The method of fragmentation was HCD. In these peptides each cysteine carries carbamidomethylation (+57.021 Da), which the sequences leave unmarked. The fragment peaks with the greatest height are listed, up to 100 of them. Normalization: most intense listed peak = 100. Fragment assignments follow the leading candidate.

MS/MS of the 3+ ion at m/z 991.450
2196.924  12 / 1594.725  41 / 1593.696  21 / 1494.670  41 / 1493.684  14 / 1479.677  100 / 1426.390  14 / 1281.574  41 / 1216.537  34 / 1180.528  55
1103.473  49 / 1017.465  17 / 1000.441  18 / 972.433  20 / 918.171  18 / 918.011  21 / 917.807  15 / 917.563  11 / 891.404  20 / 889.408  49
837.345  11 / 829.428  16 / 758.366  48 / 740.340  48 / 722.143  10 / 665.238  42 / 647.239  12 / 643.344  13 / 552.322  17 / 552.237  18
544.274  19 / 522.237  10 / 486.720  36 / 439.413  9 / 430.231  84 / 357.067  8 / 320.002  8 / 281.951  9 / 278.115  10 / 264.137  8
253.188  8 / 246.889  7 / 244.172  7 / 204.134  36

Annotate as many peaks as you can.
  204.134 y2+ +GK
  430.231 y4+ +PE
  544.274 y5+ +N
  643.344 y6+ +V
  758.366 y7+ +D
  889.408 y8+ +M
  1017.465 y9+ +Q
  1180.528 y10+ +Y
  1281.574 y11+ +T
  1479.677 y13+ +PT
  740.340 y13++
  1593.696 y14+ +N
  665.238 b5+
  972.433 b8+ +PPL
  486.720 b8++
  1103.473 b9+ +M
  552.237 b9++
  1216.537 b10+ +L
  1493.684 b12+ +YN
  1000.441 y9-NH3+
  647.239 b5-H2O+
  2196.924 b18-H2O+
  278.115 int. YN
  522.237 int. MLYN
  552.322 int. PPLML

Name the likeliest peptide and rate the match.
* CKDTCPPLMLYNPTTYQMDVNPEGK [0.99]

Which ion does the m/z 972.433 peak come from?
Peak m/z 972.433 -> b8+: the first 8 residues (CKDTCPPL), charge 1+.

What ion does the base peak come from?
mz=1479.677; ion=y13+; description=the last 13 residues (PTTYQMDVNPEGK), charge 1+